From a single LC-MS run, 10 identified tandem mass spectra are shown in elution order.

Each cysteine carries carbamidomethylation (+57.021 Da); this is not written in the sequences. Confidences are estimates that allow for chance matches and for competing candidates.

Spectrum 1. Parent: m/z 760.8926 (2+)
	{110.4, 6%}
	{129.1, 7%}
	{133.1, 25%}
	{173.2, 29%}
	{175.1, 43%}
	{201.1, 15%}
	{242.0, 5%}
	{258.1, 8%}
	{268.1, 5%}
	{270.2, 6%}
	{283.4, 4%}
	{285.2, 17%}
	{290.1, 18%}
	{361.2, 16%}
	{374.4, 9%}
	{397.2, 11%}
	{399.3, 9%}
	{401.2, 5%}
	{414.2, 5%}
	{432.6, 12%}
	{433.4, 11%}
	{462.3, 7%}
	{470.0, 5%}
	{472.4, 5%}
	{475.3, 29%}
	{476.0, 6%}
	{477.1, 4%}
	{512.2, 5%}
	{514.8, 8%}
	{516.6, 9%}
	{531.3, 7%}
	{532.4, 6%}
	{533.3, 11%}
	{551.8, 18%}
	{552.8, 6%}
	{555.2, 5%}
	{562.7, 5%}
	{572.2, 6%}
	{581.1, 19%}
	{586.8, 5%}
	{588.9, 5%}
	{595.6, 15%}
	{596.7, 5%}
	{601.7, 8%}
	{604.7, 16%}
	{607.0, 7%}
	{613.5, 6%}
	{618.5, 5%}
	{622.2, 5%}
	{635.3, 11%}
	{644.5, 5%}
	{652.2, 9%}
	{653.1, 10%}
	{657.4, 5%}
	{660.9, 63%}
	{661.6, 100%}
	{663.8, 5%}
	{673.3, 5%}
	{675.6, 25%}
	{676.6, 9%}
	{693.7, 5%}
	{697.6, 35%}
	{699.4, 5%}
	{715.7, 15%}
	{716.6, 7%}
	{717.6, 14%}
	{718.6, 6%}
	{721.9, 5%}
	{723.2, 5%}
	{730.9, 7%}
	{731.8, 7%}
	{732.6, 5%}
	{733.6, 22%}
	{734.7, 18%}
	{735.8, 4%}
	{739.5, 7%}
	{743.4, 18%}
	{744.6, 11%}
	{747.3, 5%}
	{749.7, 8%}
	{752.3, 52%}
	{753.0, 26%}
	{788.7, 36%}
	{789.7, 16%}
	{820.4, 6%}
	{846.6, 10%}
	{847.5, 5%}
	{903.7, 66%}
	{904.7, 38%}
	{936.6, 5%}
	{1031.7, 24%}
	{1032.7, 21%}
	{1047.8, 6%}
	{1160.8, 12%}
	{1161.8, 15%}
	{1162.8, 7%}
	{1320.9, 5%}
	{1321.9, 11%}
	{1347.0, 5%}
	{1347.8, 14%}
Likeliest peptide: SLCEKDLAETAKR [99%]
Precursor error: +2.8 ppm
Share of listed intensity explained: 46%
Bonds covered: 11 of 12
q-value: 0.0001
Protein: Phosphoglycerate kinase (pgk, A9W5A7)
Matched peaks:
| m/z | ion |
|---|---|
| 175.1 | y1 |
| 374.4 | y3 |
| 475.3 | y4 |
| 604.7 | y5 |
| 675.6 | y6 |
| 788.7 | y7 |
| 903.7 | y8 |
| 1031.7 | y9 |
| 516.6 | y9++ |
| 1160.8 | y10 |
| 581.1 | y10++ |
| 1320.9 | y11 |
| 660.9 | y11++ |
| 717.6 | y12++ |
| 201.1 | b2 |
| 361.2 | b3 |
| 618.5 | b5 |
| 733.6 | b6 |
| 846.6 | b7 |
| 1347.0 | b12 |
| 652.2 | y11-H2O++ |
| 472.4 | b4-H2O |
| 173.2 | a2 |
| 462.3 | a4 |
| 752.3 | prec-H2O++ |
| 676.6 | y6 iso1 |
| 789.7 | y7 iso1 |
| 847.5 | b7 iso1 |
| 904.7 | y8 iso1 |

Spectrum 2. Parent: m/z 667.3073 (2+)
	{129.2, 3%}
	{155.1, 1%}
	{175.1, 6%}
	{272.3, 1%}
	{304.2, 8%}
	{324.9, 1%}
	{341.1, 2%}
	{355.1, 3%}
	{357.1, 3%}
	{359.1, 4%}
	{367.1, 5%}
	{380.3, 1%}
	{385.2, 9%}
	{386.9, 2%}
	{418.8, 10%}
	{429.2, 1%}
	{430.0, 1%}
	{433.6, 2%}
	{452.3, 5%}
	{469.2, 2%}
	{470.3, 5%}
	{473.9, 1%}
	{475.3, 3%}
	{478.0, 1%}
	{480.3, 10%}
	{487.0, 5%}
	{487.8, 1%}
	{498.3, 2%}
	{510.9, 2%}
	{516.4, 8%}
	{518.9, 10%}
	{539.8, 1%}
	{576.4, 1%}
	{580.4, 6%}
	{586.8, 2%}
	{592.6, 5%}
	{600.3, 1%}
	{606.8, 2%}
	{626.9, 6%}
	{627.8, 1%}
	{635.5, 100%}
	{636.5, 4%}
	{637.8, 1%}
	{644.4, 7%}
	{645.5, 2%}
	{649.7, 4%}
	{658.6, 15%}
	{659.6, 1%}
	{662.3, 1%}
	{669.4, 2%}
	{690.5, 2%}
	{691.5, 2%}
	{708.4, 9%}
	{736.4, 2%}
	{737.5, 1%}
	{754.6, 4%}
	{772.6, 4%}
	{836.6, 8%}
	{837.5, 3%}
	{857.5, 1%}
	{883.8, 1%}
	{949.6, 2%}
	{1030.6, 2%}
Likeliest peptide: (-17.03)-QADSIKQM(+15.99)EER [99%]
Precursor error: +1.5 ppm
Share of listed intensity explained: 37%
Bonds covered: 7 of 10
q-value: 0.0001
Matched peaks:
| m/z | ion |
|---|---|
| 175.1 | y1 |
| 304.2 | y2 |
| 580.4 | y4 |
| 708.4 | y5 |
| 836.6 | y6 |
| 418.8 | y6++ |
| 949.6 | y7 |
| 475.3 | y7++ |
| 518.9 | y8++ |
| 385.2 | b4 |
| 754.6 | b7 |
| 1030.6 | b9 |
| 367.1 | b4-H2O |
| 480.3 | b5-H2O |
| 357.1 | a4 |
| 470.3 | a5 |
| 658.6 | prec-H2O++ |
| 837.5 | y6 iso1 |

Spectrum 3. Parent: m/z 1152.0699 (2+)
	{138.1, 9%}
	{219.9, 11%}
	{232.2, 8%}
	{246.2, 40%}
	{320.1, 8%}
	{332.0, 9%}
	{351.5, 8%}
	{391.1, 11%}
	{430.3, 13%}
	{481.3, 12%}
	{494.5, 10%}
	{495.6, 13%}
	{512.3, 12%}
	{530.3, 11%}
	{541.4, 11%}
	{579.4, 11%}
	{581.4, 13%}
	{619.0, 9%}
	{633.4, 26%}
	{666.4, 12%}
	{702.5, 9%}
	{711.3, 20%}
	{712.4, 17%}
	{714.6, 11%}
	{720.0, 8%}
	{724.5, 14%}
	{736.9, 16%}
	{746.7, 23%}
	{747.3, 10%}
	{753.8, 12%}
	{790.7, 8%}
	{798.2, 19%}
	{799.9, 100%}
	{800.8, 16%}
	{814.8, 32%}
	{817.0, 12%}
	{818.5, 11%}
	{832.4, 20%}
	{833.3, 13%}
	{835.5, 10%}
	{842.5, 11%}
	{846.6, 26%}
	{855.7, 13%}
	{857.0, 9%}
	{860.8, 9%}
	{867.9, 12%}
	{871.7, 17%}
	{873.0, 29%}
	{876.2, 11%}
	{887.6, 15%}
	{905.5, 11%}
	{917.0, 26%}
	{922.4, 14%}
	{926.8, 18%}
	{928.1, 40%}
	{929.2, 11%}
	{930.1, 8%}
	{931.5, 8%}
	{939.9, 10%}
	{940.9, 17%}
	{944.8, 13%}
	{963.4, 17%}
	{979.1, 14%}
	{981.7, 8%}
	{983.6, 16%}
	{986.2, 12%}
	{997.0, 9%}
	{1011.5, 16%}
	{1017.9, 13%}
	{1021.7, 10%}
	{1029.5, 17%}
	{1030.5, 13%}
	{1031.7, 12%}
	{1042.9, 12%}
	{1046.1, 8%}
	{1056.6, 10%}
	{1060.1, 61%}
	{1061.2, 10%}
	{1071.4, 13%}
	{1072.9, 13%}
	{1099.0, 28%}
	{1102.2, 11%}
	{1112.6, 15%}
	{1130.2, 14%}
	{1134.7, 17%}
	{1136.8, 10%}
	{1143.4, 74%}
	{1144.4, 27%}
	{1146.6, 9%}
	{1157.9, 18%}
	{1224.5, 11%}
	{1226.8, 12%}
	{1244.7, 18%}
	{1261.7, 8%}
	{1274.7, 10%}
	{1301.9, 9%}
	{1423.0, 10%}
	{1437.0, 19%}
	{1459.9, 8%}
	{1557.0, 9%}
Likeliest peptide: AIGHSAEYDDSLKAVLSQGDAR [90%]
Precursor error: +2.7 ppm
Share of listed intensity explained: 17%
Bonds covered: 6 of 21
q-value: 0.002
Protein: Transaldolase (tal, A0AAX3WE21)
Matched peaks:
| m/z | ion |
|---|---|
| 246.2 | y2 |
| 633.4 | y6 |
| 1157.9 | y11 |
| 579.4 | y11++ |
| 1244.7 | y12 |
| 1060.1 | y20++ |
| 666.4 | b7 |
| 1146.6 | b11 |
| 1143.4 | prec-H2O++ |

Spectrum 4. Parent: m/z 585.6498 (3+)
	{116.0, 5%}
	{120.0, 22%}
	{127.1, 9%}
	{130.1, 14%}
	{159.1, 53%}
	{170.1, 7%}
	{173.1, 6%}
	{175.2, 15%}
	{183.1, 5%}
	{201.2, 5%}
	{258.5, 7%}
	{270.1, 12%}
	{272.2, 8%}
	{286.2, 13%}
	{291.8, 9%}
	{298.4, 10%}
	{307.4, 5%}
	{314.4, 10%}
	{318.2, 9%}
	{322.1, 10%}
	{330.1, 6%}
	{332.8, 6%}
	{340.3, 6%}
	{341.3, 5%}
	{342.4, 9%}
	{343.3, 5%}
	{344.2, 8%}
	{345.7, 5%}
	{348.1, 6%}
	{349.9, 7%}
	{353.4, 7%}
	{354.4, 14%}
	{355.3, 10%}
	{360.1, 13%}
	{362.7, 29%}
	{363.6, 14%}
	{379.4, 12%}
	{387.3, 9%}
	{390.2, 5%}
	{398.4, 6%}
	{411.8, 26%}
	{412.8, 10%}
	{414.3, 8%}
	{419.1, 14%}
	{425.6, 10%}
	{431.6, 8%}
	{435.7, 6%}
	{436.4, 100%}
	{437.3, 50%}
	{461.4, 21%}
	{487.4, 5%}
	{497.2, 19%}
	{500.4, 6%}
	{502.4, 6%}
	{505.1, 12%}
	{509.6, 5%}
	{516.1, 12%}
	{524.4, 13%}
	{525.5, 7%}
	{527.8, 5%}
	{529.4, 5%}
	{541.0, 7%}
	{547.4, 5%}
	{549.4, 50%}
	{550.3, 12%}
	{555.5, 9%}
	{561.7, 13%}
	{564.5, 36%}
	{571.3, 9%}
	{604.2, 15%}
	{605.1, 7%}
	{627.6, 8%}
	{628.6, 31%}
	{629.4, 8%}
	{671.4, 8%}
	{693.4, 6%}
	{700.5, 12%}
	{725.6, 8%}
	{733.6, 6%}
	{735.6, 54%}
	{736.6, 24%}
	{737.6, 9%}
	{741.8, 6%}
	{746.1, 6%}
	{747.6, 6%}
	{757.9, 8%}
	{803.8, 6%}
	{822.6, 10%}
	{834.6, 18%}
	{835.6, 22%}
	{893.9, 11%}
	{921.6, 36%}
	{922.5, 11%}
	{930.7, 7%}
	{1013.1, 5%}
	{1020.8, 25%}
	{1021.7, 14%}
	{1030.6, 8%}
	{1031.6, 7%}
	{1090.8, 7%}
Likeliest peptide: VREGEGPPVVWLGGFR [99%]
Precursor error: +0.7 ppm
Share of listed intensity explained: 49%
Bonds covered: 10 of 15
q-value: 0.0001
Matched peaks:
| m/z | ion |
|---|---|
| 175.2 | y1 |
| 379.4 | y3 |
| 436.4 | y4 |
| 549.4 | y5 |
| 735.6 | y6 |
| 834.6 | y7 |
| 1030.6 | y9 |
| 516.1 | y9++ |
| 564.5 | y10++ |
| 571.3 | b5 |
| 286.2 | b5++ |
| 628.6 | b6 |
| 725.6 | b7 |
| 822.6 | b8 |
| 411.8 | b8++ |
| 921.6 | b9 |
| 461.4 | b9++ |
| 1020.8 | b10 |
| 604.2 | b11++ |
| 120.0 | immonium F |
| 159.1 | immonium W |
| 550.3 | y5 iso1 |
| 629.4 | b6 iso1 |
| 736.6 | y6 iso1 |
| 922.5 | b9 iso1 |
| 1021.7 | b10 iso1 |

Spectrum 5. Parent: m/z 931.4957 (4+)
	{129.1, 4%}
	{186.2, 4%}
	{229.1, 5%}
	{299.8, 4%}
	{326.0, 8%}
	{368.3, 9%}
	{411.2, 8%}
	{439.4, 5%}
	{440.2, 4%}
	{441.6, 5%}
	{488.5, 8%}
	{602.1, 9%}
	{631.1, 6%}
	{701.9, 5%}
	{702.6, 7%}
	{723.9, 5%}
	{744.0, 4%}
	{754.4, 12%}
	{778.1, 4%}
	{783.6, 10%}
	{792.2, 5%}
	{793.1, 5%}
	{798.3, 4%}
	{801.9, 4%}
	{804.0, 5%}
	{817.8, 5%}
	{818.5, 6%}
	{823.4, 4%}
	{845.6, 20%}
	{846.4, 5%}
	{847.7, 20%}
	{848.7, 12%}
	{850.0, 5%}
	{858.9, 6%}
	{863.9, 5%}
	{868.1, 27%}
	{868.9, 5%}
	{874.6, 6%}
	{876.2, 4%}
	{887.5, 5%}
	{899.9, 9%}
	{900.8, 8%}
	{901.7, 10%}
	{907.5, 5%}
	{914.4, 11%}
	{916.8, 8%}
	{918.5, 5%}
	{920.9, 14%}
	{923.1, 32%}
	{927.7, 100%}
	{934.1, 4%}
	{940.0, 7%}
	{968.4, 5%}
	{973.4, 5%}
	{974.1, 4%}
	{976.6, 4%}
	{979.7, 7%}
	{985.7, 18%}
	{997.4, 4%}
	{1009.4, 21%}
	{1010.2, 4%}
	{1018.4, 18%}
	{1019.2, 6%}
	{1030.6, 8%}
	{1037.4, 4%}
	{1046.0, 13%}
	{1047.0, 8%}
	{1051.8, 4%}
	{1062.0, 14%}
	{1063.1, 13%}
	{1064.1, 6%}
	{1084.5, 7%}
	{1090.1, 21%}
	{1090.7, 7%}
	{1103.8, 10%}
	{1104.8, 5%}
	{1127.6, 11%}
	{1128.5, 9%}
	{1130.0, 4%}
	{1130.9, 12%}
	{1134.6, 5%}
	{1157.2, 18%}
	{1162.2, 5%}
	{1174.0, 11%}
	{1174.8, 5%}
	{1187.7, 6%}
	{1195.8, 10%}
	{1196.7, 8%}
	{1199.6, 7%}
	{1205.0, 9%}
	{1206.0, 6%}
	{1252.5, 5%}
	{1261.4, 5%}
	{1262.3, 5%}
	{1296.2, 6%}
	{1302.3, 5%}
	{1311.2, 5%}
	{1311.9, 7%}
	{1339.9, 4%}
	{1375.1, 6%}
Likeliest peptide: AGGASINQAHAGVGSVSHSTGVLFDSIVGAKPTLVVYR [98%]
Precursor error: -0.1 ppm
Share of listed intensity explained: 16%
Bonds covered: 11 of 37
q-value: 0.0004
Matched peaks:
| m/z | ion |
|---|---|
| 847.7 | y7 |
| 602.1 | y11++ |
| 1062.0 | y20++ |
| 1174.0 | y22++ |
| 1127.6 | y33+++ |
| 129.1 | b2 |
| 186.2 | b3 |
| 907.5 | b10 |
| 1134.6 | b13 |
| 973.4 | b22++ |
| 1205.0 | b26++ |
| 1195.8 | b26-H2O++ |
| 1018.4 | y19++ or b12-NH3 |
| 1103.8 | b24++ or y10 |
| 848.7 | y7 iso1 |

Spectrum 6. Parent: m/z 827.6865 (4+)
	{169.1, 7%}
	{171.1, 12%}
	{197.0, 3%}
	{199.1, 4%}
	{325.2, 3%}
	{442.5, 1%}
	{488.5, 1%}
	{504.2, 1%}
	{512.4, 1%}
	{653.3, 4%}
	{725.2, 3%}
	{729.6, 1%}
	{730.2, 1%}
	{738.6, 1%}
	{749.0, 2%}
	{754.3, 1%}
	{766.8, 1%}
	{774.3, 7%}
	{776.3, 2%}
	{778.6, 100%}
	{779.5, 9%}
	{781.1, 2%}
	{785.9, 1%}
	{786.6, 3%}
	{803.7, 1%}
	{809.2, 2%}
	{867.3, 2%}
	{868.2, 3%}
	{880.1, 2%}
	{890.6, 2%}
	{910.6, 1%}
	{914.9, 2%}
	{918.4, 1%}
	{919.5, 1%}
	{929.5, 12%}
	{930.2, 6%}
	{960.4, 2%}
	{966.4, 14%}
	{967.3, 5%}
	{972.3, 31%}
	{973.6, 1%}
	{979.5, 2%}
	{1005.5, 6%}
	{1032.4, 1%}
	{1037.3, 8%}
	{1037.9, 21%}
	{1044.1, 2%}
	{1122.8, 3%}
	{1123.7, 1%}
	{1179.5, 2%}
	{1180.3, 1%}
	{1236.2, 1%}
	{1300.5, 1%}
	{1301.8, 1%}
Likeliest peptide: VVPVQGEEILSAEEAAKREPNYLVDEIGPR [90%]
Precursor error: +2.2 ppm
Share of listed intensity explained: 26%
Bonds covered: 7 of 29
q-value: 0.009
Matched peaks:
| m/z | ion |
|---|---|
| 653.3 | y17+++ |
| 1122.8 | y20++ |
| 1179.5 | y21++ |
| 786.6 | y21+++ |
| 929.5 | y25+++ |
| 972.3 | y26+++ |
| 1037.3 | y28+++ |
| 199.1 | b2 |
| 776.3 | b15++ |
| 171.1 | a2 |

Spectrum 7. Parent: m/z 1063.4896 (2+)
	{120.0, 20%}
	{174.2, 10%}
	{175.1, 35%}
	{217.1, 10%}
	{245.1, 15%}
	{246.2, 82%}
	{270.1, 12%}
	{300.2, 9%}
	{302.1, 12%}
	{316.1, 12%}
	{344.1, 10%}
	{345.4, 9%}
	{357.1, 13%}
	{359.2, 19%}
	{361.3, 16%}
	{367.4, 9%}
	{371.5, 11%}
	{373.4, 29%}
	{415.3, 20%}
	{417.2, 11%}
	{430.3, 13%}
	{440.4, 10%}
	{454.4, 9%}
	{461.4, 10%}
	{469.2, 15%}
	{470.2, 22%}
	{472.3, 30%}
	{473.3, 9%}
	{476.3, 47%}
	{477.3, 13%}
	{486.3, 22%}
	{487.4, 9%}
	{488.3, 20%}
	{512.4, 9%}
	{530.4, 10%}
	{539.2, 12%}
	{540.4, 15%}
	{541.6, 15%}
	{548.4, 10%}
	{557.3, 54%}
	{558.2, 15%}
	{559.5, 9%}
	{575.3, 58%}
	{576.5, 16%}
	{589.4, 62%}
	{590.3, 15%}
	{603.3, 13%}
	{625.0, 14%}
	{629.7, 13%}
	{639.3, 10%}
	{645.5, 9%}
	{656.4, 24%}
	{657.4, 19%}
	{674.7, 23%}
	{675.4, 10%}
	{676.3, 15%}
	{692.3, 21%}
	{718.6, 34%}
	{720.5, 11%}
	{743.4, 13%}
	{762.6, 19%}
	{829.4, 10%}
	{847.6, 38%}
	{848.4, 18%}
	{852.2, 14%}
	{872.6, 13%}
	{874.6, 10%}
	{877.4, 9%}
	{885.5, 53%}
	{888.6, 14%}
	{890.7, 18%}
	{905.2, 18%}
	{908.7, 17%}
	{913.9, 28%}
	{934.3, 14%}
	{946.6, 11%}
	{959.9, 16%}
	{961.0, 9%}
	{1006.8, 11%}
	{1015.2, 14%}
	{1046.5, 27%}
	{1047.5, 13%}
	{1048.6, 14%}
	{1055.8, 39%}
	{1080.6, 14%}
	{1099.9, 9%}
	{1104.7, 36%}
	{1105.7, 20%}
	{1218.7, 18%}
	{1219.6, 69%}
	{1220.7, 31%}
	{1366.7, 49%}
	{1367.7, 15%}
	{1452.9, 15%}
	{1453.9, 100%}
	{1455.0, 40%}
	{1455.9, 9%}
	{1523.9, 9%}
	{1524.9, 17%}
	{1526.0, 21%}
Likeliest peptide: VSDGPFASFNGTVEEIDDAR [99%]
Precursor error: +2.2 ppm
Share of listed intensity explained: 32%
Bonds covered: 14 of 19
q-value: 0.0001
Protein: Transcription termination/antitermination protein NusG (nusG, A0A1S1P0P0)
Matched peaks:
| m/z | ion |
|---|---|
| 175.1 | y1 |
| 246.2 | y2 |
| 361.3 | y3 |
| 476.3 | y4 |
| 589.4 | y5 |
| 718.6 | y6 |
| 847.6 | y7 |
| 946.6 | y8 |
| 1104.7 | y10 |
| 1218.7 | y11 |
| 1452.9 | y13 |
| 1523.9 | y14 |
| 762.6 | y14++ |
| 302.1 | b3 |
| 359.2 | b4 |
| 603.3 | b6 |
| 908.7 | b9 |
| 656.4 | b7-H2O |
| 743.4 | b8-H2O |
| 575.3 | a6 |
| 120.0 | immonium F |
| 477.3 | y4 iso1 |
| 590.3 | y5 iso1 |
| 848.4 | y7 iso1 |
| 1105.7 | y10 iso1 |

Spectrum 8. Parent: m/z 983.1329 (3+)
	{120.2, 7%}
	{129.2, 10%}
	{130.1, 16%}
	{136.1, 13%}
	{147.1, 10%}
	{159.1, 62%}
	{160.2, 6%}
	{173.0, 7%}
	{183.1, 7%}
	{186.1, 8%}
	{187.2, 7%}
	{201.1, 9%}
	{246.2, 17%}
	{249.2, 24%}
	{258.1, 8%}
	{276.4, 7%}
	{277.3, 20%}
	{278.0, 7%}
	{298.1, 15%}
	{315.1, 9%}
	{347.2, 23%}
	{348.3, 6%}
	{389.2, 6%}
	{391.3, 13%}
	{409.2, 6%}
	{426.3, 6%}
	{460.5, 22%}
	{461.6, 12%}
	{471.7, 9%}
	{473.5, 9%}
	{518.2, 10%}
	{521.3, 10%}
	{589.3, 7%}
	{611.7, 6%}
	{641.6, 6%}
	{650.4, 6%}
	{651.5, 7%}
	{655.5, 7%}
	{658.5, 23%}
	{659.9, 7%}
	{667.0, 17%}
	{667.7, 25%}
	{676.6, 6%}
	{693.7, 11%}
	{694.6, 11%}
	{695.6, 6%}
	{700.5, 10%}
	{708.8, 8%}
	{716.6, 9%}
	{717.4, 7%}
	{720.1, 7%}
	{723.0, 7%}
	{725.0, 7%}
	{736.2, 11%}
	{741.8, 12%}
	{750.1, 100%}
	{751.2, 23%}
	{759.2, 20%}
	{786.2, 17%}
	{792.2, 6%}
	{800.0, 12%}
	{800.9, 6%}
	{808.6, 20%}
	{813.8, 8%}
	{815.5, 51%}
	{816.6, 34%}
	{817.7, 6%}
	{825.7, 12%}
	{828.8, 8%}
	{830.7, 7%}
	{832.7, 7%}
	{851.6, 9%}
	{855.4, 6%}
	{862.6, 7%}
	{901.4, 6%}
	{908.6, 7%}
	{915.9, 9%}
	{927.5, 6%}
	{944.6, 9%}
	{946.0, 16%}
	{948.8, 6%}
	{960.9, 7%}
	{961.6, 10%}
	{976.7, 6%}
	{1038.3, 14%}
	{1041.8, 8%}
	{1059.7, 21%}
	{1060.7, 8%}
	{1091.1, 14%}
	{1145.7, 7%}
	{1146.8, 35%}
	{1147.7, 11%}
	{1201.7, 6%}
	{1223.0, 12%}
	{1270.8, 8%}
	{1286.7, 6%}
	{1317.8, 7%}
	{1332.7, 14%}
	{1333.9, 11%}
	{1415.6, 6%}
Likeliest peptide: IYNAEDGKFYDVTVWSDEPEELTVK [99%]
Precursor error: -1.4 ppm
Share of listed intensity explained: 47%
Bonds covered: 14 of 24
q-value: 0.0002
Matched peaks:
| m/z | ion |
|---|---|
| 147.1 | y1 |
| 246.2 | y2 |
| 347.2 | y3 |
| 460.5 | y4 |
| 815.5 | y7 |
| 944.6 | y8 |
| 1059.7 | y9 |
| 1146.8 | y10 |
| 1332.7 | y11 |
| 667.0 | y11++ |
| 716.6 | y12++ |
| 277.3 | b2 |
| 391.3 | b3 |
| 1201.7 | b10 |
| 1415.6 | b12 |
| 708.8 | b12++ |
| 759.2 | b13++ |
| 808.6 | b14++ |
| 901.4 | b15++ |
| 129.2 | y1-H2O |
| 700.5 | y6-H2O |
| 927.5 | y8-NH3 |
| 750.1 | b13-H2O++ |
| 249.2 | a2 |
| 120.2 | immonium F |
| 136.1 | immonium Y |
| 159.1 | immonium W |
| 1060.7 | y9 iso1 |
| 1147.7 | y10 iso1 |
| 1333.9 | y11 iso1 |

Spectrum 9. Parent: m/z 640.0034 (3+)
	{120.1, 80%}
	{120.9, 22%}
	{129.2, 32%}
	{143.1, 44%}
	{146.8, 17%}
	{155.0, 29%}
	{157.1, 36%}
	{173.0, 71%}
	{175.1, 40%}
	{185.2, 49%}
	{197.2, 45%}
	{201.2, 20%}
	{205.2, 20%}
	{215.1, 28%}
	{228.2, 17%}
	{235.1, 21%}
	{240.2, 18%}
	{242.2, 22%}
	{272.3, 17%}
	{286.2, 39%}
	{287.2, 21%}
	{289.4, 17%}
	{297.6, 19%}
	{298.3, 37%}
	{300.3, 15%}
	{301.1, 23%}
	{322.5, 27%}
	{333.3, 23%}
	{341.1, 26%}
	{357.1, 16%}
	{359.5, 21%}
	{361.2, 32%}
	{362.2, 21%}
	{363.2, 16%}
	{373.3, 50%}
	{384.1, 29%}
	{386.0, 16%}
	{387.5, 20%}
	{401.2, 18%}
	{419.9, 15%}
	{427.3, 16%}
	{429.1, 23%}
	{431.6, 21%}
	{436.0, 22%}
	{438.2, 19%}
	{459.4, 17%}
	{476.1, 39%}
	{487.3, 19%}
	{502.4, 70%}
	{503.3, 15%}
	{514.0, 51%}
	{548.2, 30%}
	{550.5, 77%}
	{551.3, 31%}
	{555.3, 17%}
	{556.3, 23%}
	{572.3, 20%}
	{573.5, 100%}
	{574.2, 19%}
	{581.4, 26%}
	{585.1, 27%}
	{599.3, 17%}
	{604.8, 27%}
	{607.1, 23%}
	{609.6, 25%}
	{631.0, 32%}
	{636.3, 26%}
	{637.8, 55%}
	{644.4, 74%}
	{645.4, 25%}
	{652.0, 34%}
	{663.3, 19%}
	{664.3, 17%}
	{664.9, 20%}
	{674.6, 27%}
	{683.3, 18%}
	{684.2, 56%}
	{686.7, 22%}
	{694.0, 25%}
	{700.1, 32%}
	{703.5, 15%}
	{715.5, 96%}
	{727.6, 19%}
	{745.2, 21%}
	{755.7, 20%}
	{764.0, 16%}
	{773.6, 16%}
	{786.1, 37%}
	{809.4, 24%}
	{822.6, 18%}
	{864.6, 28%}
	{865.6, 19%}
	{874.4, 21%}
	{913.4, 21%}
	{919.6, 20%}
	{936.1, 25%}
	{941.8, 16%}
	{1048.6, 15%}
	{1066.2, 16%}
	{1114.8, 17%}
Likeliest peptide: TTLIGAEAIEGFAAAETPR [99%]
Precursor error: +2.1 ppm
Share of listed intensity explained: 27%
Bonds covered: 10 of 18
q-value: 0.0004
Matched peaks:
| m/z | ion |
|---|---|
| 175.1 | y1 |
| 272.3 | y2 |
| 373.3 | y3 |
| 502.4 | y4 |
| 573.5 | y5 |
| 644.4 | y6 |
| 715.5 | y7 |
| 919.6 | y9 |
| 1048.6 | y10 |
| 581.4 | y11++ |
| 436.0 | b9++ |
| 637.8 | b13++ |
| 773.6 | b16++ |
| 556.3 | y5-NH3 |
| 700.1 | b15-H2O++ |
| 120.1 | immonium F |
| 503.3 | y4 iso1 |
| 645.4 | y6 iso1 |

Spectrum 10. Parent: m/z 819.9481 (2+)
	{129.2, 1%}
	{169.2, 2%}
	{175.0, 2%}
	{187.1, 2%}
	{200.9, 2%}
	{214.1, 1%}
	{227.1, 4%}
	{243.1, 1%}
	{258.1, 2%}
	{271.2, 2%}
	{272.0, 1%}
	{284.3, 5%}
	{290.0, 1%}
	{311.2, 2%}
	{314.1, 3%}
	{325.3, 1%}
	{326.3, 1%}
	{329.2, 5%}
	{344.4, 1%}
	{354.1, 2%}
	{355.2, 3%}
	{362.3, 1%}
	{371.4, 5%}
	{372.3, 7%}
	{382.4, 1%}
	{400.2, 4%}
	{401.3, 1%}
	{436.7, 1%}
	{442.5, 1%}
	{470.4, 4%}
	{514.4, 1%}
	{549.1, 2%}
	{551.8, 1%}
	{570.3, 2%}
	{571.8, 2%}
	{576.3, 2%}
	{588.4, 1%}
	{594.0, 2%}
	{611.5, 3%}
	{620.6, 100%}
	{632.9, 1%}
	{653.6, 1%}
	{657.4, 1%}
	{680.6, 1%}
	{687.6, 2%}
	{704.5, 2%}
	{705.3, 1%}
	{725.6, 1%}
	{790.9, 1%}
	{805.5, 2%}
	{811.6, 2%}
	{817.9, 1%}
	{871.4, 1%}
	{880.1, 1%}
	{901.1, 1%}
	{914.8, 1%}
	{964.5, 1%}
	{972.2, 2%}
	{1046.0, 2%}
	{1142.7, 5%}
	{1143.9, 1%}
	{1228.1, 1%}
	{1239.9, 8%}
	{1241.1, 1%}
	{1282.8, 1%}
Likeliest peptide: AAAGEPPSFLDIVPVR [99%]
Precursor error: +2.4 ppm
Share of listed intensity explained: 62%
Bonds covered: 6 of 15
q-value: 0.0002
Protein: 5-hydroxyisourate hydrolase (uraH, A0AAX3WMU7)
Matched peaks:
| m/z | ion |
|---|---|
| 371.4 | y3 |
| 470.4 | y4 |
| 811.6 | y7 |
| 1142.7 | y10 |
| 1239.9 | y11 |
| 620.6 | y11++ |
| 271.2 | b4 |
| 400.2 | b5 |
| 611.5 | y11-H2O++ |
| 372.3 | a5 |
| 401.3 | b5 iso1 |
| 1143.9 | y10 iso1 |
| 1241.1 | y11 iso1 |

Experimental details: Organism of origin: Methylorubrum extorquens PA1. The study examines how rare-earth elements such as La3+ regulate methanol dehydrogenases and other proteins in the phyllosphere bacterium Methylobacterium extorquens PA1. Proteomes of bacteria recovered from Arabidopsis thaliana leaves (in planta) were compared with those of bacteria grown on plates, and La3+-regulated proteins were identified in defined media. The sample: strain: PA1; material: bacterial cells. Proteins were proteolysed with trypsin. Fragmentation by HCD; spectra measured on Orbitrap Fusion. Fragment m/z values are accurate only to about 0.5.